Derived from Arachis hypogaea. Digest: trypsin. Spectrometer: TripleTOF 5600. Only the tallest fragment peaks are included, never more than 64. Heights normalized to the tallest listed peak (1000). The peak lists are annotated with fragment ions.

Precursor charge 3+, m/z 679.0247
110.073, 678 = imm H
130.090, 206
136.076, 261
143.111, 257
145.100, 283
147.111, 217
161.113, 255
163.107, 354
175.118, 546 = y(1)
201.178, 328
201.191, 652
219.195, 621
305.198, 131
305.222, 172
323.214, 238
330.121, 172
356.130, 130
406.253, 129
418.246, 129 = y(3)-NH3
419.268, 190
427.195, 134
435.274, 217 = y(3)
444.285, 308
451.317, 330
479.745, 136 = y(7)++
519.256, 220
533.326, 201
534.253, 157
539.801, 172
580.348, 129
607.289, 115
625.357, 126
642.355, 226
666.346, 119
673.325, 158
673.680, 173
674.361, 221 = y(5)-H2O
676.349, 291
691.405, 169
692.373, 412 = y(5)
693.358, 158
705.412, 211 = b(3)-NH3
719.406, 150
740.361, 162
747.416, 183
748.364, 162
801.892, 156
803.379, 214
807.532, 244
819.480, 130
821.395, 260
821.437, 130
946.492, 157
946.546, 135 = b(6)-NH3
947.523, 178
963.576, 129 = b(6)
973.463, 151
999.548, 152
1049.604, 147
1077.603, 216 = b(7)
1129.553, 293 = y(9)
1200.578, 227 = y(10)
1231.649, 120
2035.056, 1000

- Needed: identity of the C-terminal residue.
  R, that is, arginine.

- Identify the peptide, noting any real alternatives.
  [iTRAQ8plex]-RFNLAGNHEQEFLR
Assignment confidence: confident

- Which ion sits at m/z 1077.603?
  The ion b(7) accounts for m/z 1077.603: the first 7 residues (RFNLAGN), charge 1+.

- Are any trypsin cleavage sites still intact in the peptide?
  No cut occurred after R1, so the count is 1.

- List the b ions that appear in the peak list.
  b6 and b7.

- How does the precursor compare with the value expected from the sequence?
  Expected m/z 679.0307; deviation -8.8 ppm.